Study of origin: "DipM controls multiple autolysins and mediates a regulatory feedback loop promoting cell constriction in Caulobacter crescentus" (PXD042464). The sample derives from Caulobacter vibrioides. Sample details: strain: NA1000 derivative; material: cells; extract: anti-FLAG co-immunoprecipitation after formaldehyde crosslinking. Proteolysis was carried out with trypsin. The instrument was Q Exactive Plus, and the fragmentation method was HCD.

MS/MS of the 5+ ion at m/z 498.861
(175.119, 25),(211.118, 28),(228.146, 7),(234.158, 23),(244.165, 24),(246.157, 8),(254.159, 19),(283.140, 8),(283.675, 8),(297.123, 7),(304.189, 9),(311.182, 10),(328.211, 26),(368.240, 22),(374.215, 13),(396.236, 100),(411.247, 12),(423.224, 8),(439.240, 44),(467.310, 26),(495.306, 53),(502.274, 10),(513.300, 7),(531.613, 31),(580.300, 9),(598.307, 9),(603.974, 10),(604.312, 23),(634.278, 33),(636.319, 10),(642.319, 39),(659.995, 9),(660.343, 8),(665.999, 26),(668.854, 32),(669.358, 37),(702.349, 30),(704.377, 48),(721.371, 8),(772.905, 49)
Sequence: ARPAVADAGHHAPARNPVAEQQAR
Match probability: 0.99
Lower-ranked matches: nothing close
Chemical formula: C104H168N40O32; Theoretical neutral mass: 2489.2748 Da; Bonds covered: 15 of 23; Protein: Chemoreceptor McpA (mcpA, Q00986); Position in protein: 606-629; Protein's organism: Caulobacter vibrioides; Neutral mass: 2489.269 Da
Ions assigned: 175.119 (y1) | 211.118 (b2-NH3) | 228.146 (b2) | 246.157 (y2) | 283.675 (b6 2+) | 368.240 (a4) | 374.215 (y3) | 396.236 (b4) | 439.240 (int(PARN)) | 467.310 (a5) | 495.306 (b5) | 502.274 (y4) | 531.613 (b16 3+) | 580.300 (y16 3+) | 603.974 (y17 3+) | 642.319 (y18 3+) | 660.343 (y12-NH3 2+) | 665.999 (y19 3+) | 668.854 (y12 2+) | 669.358 (y12 2+ iso1) | 702.349 (y6) | 704.377 (y13 2+) | 772.905 (y14 2+)